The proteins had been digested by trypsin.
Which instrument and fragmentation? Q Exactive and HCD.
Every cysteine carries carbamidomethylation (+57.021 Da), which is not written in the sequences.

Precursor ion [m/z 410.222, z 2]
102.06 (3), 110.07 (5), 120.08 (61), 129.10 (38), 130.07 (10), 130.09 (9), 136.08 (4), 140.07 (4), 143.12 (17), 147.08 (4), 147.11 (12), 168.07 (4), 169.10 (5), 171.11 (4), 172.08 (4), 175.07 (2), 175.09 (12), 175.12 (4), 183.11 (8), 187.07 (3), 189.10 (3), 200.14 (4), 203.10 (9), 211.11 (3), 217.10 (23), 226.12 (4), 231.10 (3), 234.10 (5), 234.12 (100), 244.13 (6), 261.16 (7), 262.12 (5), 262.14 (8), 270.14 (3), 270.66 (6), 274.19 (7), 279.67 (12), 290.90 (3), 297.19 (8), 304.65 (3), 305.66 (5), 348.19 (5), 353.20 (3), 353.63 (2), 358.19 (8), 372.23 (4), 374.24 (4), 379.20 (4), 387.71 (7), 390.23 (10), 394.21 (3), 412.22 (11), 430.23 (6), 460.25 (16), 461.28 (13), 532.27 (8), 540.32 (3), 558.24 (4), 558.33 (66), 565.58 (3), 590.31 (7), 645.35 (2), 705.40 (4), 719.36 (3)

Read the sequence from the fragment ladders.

At charge 2+, a precursor m/z of 410.222 gives a neutral mass of 818.429 Da.

For the y series, read from the C-terminus and start from water plus a proton (19.018):
y1 147.11: +128.09 = K
y2 262.14: +115.03 = D
y3 390.23: +128.09 = K
y4 461.28: +71.05 = A
y5 558.33: +97.05 = P
y6 705.40: +147.07 = F
Gap from the last y ion to MH+: 114.04 = N

The peptide NFPAKDK is the match, with a theoretical mass of 818.429 Da.

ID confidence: 99%
Peak labels: 120.08 = imm F | 129.10 = y1-H2O | 130.09 = y1-NH3 | 147.11 = y1 | 169.10 = internal PA | 200.14 = internal AK | 234.12 = a2 | 244.13 = y2-H2O | 262.12 = b2 | 262.14 = y2 | 270.66 = y5-H2O++ | 279.67 = y5++ | 297.19 = internal PAK | 353.20 = y6++ | 372.23 = y3-H2O | 390.23 = y3 | 412.22 = internal PAKD | 461.28 = y4 | 540.32 = y5-H2O | 558.33 = y5 | 705.40 = y6